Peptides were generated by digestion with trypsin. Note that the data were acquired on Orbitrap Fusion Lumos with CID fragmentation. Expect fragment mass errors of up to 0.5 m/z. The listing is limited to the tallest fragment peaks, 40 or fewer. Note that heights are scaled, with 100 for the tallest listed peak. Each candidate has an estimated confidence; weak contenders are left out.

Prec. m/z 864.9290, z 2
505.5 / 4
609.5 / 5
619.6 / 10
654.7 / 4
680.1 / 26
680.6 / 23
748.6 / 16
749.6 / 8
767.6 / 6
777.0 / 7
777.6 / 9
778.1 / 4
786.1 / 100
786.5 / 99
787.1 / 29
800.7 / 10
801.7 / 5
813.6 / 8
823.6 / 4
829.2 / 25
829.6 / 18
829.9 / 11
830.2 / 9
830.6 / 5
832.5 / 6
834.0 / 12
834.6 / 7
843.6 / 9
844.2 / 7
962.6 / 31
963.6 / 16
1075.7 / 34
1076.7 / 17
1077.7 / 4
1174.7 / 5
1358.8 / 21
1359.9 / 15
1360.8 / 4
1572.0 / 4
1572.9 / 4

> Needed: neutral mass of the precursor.
By the relation M = (m/z − 1.00728) × 2, M is 1727.843 Da.

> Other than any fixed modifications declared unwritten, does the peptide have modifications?
Negative.

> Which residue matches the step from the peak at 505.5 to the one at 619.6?
Spacing 114.1 -> asparagine (N), residue mass 114.0.

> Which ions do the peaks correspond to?
m/z 505.5: y4
m/z 619.6: y5 +N
m/z 748.6: y6 +E
m/z 962.6: y8 +TL
m/z 1075.7: y9 +I
m/z 1174.7: y10 +V
m/z 1358.8: y12 +PS
m/z 680.1: y12^2
m/z 786.1: y14^2 +PD
m/z 767.6: b8
m/z 843.6: y7-H2O
m/z 777.0: y14-H2O^2
m/z 749.6: y6 isotope
m/z 1076.7: y9 isotope
m/z 1359.9: y12 isotope

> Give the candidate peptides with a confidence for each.
SAPDPSVITLENSWGR - near certain

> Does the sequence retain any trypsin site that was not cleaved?
Missed sites: 0.

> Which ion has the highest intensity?
The annotation at m/z 786.1 is y14^2, which stands for the last 14 residues (PDPSVITLENSWGR), charge 2+.

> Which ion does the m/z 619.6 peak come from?
Peak m/z 619.6 -> y5: the last 5 residues (NSWGR), charge 1+.

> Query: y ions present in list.
y4, y5, y6, y8, y9, y10, y12 and y14.